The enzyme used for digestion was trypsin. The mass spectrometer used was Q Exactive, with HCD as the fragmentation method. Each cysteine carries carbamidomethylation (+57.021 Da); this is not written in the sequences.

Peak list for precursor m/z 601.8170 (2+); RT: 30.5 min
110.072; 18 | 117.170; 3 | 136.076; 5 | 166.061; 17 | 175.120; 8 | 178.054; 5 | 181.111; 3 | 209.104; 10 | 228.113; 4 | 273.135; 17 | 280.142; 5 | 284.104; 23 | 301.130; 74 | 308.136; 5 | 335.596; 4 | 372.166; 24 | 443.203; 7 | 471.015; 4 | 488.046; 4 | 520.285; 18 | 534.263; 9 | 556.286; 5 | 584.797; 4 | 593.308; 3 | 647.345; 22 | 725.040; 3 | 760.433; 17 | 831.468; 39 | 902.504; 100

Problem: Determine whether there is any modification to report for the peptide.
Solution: None.

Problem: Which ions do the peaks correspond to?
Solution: [(175.120, "y1+ +R"), (534.263, "y5+"), (647.345, "y6+ +L"), (760.433, "y7+ +I"), (831.468, "y8+ +A"), (902.504, "y9+ +A"), (520.285, "y10++ +H"), (301.130, "b2+ +YH"), (372.166, "b3+ +A"), (443.203, "b4+ +A"), (556.286, "b5+ +I"), (273.135, "a2+"), (593.308, "precursor-NH3++"), (209.104, "internal HA"), (280.142, "internal HAA"), (110.072, "immonium H"), (136.076, "immonium Y")]

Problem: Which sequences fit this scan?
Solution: YHAAILSNSAR (prob. 99%)

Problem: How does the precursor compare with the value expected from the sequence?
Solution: m/z (calc) = 601.8175; error = -0.8 ppm.

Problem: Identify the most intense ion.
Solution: m/z 902.504 is labelled y9+, which refers to the last 9 residues (AAILSNSAR), charge 1+.